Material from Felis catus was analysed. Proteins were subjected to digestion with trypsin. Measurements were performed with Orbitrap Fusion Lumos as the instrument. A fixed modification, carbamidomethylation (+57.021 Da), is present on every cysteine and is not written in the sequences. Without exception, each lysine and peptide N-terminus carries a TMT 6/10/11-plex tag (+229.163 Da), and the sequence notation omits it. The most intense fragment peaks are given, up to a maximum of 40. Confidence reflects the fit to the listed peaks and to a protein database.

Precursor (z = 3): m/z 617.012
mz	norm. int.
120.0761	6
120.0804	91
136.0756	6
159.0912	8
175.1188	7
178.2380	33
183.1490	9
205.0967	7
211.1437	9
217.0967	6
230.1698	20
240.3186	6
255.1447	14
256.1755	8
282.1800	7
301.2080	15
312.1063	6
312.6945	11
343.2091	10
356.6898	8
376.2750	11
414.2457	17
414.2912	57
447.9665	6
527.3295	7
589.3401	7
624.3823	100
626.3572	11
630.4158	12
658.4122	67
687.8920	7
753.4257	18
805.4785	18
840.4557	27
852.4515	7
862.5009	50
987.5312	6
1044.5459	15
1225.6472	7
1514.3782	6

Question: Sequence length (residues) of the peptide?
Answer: It contains 15 residues.

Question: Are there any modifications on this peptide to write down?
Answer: No modification to report.

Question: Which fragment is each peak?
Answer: 120.0804 is immonium F; 175.1188 is y1+; 183.1490 is int LP-CO; 205.0967 is int FG; 211.1437 is int LP; 230.1698 is whole tag; 255.1447 is y2-NH3+; 282.1800 is int PLA; 301.2080 is b1+; 312.6945 is y6++; 343.2091 is y3+; 414.2457 is y4+; 414.2912 is b2+; 527.3295 is y5+; 624.3823 is y6+; 630.4158 is a4+; 658.4122 is b4+; 753.4257 is y7+; 805.4785 is b5+; 840.4557 is y8+; 862.5009 is b6+; 987.5312 is y9+; 1044.5459 is y10+; 1225.6472 is b9+

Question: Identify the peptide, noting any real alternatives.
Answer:
#1 ALPFFGFSEPLAAPR: high

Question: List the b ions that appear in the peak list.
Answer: b1, b2, b4, b5, b6 and b9.

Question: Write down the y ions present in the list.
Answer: y1, y3, y4, y5, y6, y7, y8, y9 and y10.